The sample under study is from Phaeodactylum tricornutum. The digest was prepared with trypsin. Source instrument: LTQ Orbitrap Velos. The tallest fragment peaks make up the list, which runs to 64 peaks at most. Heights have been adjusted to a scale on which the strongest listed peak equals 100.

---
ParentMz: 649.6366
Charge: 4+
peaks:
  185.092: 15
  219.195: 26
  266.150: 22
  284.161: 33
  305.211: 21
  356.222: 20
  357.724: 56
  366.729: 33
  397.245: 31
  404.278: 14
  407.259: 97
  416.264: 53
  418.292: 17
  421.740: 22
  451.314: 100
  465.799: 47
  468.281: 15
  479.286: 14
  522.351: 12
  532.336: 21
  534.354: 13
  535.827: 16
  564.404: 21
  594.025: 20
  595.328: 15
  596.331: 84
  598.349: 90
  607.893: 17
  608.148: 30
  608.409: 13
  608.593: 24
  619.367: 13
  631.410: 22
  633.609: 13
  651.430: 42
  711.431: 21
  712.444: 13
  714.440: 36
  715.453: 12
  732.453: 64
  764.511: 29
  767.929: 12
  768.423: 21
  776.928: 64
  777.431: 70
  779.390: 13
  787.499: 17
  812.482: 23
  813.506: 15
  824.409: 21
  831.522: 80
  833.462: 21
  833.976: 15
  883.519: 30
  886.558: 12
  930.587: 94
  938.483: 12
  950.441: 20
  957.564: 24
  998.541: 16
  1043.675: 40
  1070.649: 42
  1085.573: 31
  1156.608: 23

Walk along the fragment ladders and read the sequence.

A precursor at m/z 649.6366 with charge 4+ means a neutral mass of 2594.517 Da.

We read the y series from the C-terminus, starting from water plus a proton (19.018):
y1 451.314: +432.296 = K(+304.21)
y2 598.349: +147.035 = M(+15.99)
y3 711.431: +113.082 = L/I
y4 812.482: +101.051 = T
y5 883.519: +71.037 = A
y6 998.541: +115.022 = D
y7 1085.573: +87.032 = S
y8 1156.608: +71.035 = A
Gap between the last y ion and the whole peptide (MH+): 1438.92 = a stretch that the mass alone does not identify

b-ion series, N-terminus onward, starting at 1.007 (a proton):
b1 404.278: +403.271 = V with the terminal +304.21
b ion 532.336: +128.058 = perhaps Q, or A + G (order unknown)
b ion 631.410: +99.074 = V
b ion 732.453: +101.043 = T
b ion 831.522: +99.069 = V
b ion 930.587: +99.065 = V
b ion 1043.675: +113.088 = L/I

Given the precursor mass, the b ion at 1043.675 and the y ion at 1156.608 break bonds that are 396.25 apart: a stretch that the mass alone does not identify

Reading, N- to C-terminus: [iTRAQ8plex]-V(128.058 Da)VTVVL(396.25 Da)ASDATLM[Oxidation]K[iTRAQ8plex] (unresolved stretches are given as masses). Mass does not tell L from I, so L stands for either.

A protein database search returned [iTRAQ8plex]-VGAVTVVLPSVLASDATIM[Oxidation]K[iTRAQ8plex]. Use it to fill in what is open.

The gap of 128.058 is GA, calculated 128.059.
The gap of 396.25 is PSVL, calculated 396.237.
The whole peptide comes to 2594.518 Da, against 2594.517 measured.

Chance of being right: 0.99
Peak labels: 451.314 y1; 598.349 y2; 711.431 y3; 356.222 y3^2; 812.482 y4; 883.519 y5; 998.541 y6; 1085.573 y7; 1156.608 y8; 776.928 y12^2; 833.462 y13^2; 404.278 b1; 532.336 b3; 631.410 b4; 732.453 b5; 831.522 b6; 930.587 b7; 1043.675 b8; 534.354 y2-64; 767.929 y12-18^2; 768.423 y12-17^2; 714.440 b5-18; 813.506 b6-18; 185.092 PS internal; 266.150 PSV-18 internal; 284.161 PSV internal; 397.245 VLPS internal; 468.281 PSVLA internal; 305.211 intact tag; 777.431 y12^2 iso1